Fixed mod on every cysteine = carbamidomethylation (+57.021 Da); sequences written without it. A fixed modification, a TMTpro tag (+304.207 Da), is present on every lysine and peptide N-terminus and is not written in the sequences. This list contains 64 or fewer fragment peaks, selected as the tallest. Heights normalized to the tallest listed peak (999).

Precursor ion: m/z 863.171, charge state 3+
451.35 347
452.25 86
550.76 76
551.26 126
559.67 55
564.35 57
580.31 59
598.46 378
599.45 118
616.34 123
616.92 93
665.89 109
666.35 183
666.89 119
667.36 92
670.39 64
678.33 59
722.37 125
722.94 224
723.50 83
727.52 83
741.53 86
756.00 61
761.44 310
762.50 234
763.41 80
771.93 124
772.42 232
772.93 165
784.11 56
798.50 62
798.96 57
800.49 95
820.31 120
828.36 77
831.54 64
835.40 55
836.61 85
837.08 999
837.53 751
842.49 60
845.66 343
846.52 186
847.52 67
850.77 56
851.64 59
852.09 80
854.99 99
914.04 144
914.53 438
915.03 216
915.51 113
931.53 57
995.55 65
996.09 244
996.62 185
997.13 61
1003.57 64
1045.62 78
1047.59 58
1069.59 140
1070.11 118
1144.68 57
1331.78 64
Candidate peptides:
1) DAINAETVLVLVNAVYFK, 90%
Theoretical neutral mass: 2586.4918 Da; Bonds covered: 9 of 17; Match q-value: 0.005; Residues whose order the peaks leave open: D1-E6, T7-L9, A14-V15
Peak labels: 914.53 b15++ | 598.46 y2 | 451.35 y1 | 761.44 y3 | 666.35 b10++ | 1069.59 b17++ | 722.37 b11++ | 771.93 b12++ | 616.34 b9++ | 599.45 y2 M+1 | 452.25 y1 M+1 | 1045.62 y6 | 995.55 b16++ | 842.49 y4-H2O | 580.31 y2-H2O | 931.53 y5 | 1144.68 y7 | 835.40 y12++

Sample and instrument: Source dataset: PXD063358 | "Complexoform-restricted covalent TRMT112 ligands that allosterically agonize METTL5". Sample: Homo sapiens. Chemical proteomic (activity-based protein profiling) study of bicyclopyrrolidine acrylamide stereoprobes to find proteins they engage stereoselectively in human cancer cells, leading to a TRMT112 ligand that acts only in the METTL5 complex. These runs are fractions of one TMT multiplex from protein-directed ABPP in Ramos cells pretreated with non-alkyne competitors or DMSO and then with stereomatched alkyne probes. Enzyme: trypsin. Ion dissociation was performed by CID. The fragment scans are low resolution (about ±0.5 m/z).